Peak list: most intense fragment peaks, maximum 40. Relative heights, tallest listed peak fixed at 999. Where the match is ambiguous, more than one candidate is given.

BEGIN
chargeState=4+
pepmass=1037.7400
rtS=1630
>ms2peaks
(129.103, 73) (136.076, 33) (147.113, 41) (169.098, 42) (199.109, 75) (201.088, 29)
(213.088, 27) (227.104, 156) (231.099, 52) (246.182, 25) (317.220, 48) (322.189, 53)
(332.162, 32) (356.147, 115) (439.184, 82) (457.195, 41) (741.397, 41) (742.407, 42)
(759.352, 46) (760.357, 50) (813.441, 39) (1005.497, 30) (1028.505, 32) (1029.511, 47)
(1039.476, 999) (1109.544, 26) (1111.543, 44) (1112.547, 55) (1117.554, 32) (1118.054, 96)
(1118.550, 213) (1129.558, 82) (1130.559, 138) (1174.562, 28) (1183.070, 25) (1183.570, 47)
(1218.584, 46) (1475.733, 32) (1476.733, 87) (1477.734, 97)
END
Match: APYPALQASETPEETEAEPESTSEKPSDVNTEETSVAVK
Estimated probability: 0.90
Modifications: none
Calculated mass: 4146.9128 Da
Precursor mass error: +4.4 ppm
Share of listed intensity explained: 18%
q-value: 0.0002
Organism: Homo sapiens
Residues whose order the peaks leave open: A1-P2, P4-Q7, A8-E10, P12-K25, P26-V36
Assigned peaks:
mz,ion
129.103,y1-H2O
136.076,Y immonium
147.113,y1
169.098,b2
246.182,y2
317.220,y3
332.162,b3
741.397,b7
1028.505,b10
1111.543,b11-H2O
1112.547,b11-H2O 13C
1129.558,b11
1475.733,y14

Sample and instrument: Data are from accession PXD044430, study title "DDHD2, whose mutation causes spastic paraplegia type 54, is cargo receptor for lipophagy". Sample organism: Homo sapiens. Experimental condition: strain: 293T; material: cell lysate; genotype: FLAG-DDHD2 overexpression; treatment: oleic acid; extract: anti-FLAG immunoprecipitation. The enzyme used for digestion was trypsin. Precursors were fragmented using HCD; instrument: Orbitrap Fusion Lumos.